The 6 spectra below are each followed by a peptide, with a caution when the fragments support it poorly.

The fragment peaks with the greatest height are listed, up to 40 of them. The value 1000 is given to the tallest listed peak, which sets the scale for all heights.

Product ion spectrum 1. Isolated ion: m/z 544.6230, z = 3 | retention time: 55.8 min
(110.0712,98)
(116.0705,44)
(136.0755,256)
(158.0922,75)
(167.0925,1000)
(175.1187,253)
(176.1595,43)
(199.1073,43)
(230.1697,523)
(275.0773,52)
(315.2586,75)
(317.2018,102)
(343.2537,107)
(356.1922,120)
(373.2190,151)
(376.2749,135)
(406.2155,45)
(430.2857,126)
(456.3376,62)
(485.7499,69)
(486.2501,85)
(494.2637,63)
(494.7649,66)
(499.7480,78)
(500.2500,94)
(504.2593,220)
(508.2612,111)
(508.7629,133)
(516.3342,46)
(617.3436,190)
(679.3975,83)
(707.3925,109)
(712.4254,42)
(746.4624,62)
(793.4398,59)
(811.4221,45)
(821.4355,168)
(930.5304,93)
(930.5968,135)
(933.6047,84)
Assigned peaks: 175.12 = y1; 373.22 = y3; 504.26 = y4; 617.34 = y5; 811.42 = y6; 406.22 = y6^2; 317.20 = b1; 430.29 = b2; 707.39 = b4; 821.44 = b5; 508.26 = b6^2; 158.09 = y1-NH3; 356.19 = y3-NH3; 486.25 = y4-H2O; 499.75 = b6-NH3^2; 516.33 = a3; 679.40 = a4; 793.44 = a5; 199.11 = internal PT; 110.07 = H immonium; 136.08 = Y immonium; 230.17 = whole tag; 500.25 = b6-NH3^2+i; 508.76 = b6^2+i
Interpretation: [TMT6plex]-SLNYNH[Carbamidomethyl]LMPTR (prob. 90%)
Molecular formula: C68[13C]4H115N20[15N]O20S
Backbone bonds with an ion: 8 of 10
Organism: Drosophila melanogaster

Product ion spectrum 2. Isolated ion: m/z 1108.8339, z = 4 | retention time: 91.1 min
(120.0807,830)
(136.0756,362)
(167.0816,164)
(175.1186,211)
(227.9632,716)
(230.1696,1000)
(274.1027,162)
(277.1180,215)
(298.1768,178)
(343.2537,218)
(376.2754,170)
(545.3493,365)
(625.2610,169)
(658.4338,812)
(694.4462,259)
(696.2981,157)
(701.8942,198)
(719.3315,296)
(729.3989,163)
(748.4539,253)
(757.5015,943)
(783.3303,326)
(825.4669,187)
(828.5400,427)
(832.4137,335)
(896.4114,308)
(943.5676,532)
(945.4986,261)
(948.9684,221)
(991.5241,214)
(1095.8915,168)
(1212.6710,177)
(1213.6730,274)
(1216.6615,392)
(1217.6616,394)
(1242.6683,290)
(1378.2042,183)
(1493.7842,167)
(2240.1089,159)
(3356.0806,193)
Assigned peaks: 175.12 = y1; 625.26 = y5; 696.30 = y6; 783.33 = y7; 896.41 = y8; 343.25 = b1; 545.35 = b3; 658.43 = b4; 757.50 = b5; 828.54 = b6; 943.57 = b7; 1216.66 = b10; 1212.67 = b18^2; 719.33 = y7-CH4SO; 832.41 = y8-CH4SO; 945.50 = y9-CH4SO; 1242.67 = y12-CH4SO; 274.10 = internal DTG; 277.12 = internal FE; 298.18 = internal PSL; 748.45 = internal NIYK[TMT6plex]; 120.08 = F immonium; 136.08 = Y immonium; 230.17 = whole tag; 1217.66 = b10+i
Interpretation: [TMT6plex]-ITTIVADTGDFEAINIYK[TMT6plex]PTDATTNPSLILSASSM[Oxidation]ER selected as M+2 (prob. 80%); or [TMT6plex]-ITTIVADTGDFEAINIYK[TMT6plex]PTDATTN[Deamidated]PSLILSASSM[Oxidation]ER selected as M+1 (prob. 10%)
The extra dalton could be deamidation or an isotope peak.
Organism: Drosophila melanogaster

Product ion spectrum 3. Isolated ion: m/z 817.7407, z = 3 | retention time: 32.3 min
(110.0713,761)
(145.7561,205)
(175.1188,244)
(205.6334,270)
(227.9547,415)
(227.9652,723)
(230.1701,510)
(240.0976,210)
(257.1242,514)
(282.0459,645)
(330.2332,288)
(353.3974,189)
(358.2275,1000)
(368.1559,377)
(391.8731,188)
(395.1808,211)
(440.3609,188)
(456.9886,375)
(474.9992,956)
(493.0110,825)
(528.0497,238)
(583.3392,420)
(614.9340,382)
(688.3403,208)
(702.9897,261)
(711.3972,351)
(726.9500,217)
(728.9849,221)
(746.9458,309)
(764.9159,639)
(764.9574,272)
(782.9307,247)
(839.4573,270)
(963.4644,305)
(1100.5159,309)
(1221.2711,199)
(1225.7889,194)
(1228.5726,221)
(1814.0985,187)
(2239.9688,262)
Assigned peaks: 175.12 = y1; 688.34 = y5; 963.46 = y7; 1100.52 = y8; 1228.57 = y9; 358.23 = b1; 583.34 = b3; 711.40 = b4; 839.46 = b5; 330.23 = a1; 110.07 = H immonium; 230.17 = whole tag
Interpretation: [TMT6plex]-QPQQQQQQQHFQQQQQ[Deamidated]R (prob. 30%); or [TMT6plex]-QPQQQQQQQHFQQQQ[Deamidated]QR (prob. 25%); or [TMT6plex]-QPQQQQQQQHFQQ[Deamidated]QQQR (prob. 20%); or [TMT6plex]-QPQQQQQQQHFQQQ[Deamidated]QQR (prob. 20%)
The fragments leave the site open.
Organism: Drosophila melanogaster

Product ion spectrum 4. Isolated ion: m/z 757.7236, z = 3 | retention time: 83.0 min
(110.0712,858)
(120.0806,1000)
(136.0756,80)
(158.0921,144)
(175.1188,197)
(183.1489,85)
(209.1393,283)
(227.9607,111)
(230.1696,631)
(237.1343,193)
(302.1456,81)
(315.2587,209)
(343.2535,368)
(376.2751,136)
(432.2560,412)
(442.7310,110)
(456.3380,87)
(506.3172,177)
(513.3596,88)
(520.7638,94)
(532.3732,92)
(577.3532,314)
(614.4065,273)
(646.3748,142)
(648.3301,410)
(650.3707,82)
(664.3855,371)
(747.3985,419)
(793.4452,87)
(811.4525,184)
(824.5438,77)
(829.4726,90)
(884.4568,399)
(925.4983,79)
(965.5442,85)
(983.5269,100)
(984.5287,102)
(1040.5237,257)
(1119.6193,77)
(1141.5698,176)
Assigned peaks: 175.12 = y1; 432.26 = y4; 648.33 = y6; 747.40 = y7; 884.46 = y8; 442.73 = y8^2; 983.53 = y9; 343.25 = b1; 506.32 = b2; 577.35 = b3; 664.39 = b4; 811.45 = b5; 925.50 = b6; 1040.52 = b7; 1141.57 = b8; 158.09 = y1-NH3; 302.15 = y3-NH3; 646.37 = b4-H2O; 793.45 = b5-H2O; 315.26 = a1; 209.14 = internal VH-CO; 237.13 = internal VH; 110.07 = H immonium; 120.08 = F immonium; 136.08 = Y immonium; 230.17 = whole tag; 984.53 = y9+i
Interpretation: [TMT6plex]-IYASFNDTFVHVTDLSGR (prob. 99%)
Molecular formula: C100[13C]4H156N25[15N]O31
Backbone bonds with an ion: 14 of 17
Organism: Drosophila melanogaster

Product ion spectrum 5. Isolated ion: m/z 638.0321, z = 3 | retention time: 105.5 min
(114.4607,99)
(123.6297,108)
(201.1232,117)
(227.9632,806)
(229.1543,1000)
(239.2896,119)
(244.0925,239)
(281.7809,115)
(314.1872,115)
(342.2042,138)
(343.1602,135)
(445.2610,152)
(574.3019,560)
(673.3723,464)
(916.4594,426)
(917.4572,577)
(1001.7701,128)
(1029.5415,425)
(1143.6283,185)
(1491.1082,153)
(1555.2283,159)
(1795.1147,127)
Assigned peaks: 229.15 = y2; 445.26 = b2; 574.30 = b3; 673.37 = b4; 916.46 = b6; 1029.54 = b7; 201.12 = internal VT; 244.09 = internal QD; 342.20 = internal DLL; 343.16 = internal VQD
Interpretation: [TMT6plex]-SQEVQDLLLLDVTPL (prob. 90%)
Molecular formula: C83[13C]4H147N18[15N]O28
Backbone bonds with an ion: 6 of 14
Organism: Drosophila melanogaster

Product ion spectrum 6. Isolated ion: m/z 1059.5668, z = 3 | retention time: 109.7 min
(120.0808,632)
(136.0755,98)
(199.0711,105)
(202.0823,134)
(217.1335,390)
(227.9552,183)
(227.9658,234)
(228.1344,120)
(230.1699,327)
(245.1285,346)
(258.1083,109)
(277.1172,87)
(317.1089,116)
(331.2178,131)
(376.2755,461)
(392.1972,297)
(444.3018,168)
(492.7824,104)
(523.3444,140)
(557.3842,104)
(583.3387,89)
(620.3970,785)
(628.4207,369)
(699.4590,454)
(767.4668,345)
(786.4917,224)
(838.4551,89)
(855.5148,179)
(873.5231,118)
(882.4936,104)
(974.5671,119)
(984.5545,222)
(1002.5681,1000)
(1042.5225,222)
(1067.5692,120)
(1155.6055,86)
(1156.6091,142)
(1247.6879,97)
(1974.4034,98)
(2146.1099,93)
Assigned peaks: 376.28 = y1; 523.34 = y2; 620.40 = y3; 767.47 = y4; 882.49 = y5; 1042.52 = y6; 1155.61 = y7; 331.22 = b1; 444.30 = b2; 557.38 = b3; 628.42 = b4; 699.46 = b5; 786.49 = b6; 873.52 = b7; 1002.57 = b8; 855.51 = b7-H2O; 984.55 = b8-H2O; 974.57 = a8; 202.08 = internal NS; 217.13 = internal PF-CO; 228.13 = internal LN; 245.13 = internal PF; 317.11 = internal NSD; 392.20 = internal PFF; 120.08 = F immonium; 230.17 = whole tag; 1156.61 = y7+i
Interpretation: [TMT6plex]-TILAASSEPFFVLNSDVIC[Carbamidomethyl]DFPFK[TMT6plex] selected as M+1 (prob. 98%)
Molecular formula: C143[13C]8H229N29[15N]2O41S
Backbone bonds with an ion: 15 of 23
Organism: Drosophila melanogaster

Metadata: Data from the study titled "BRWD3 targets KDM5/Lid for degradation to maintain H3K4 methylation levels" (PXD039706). The sample derives from Drosophila melanogaster. Sample details: material: embryos; time: 18-24 h after egg laying; extract: anti-HA immunoprecipitation; mixed conditions: BRWD3-HA IP and Oregon-R control IP, 3 replicates each. The protein sample was treated with trypsin for digestion. MS/MS on Orbitrap Fusion, fragmentation by HCD.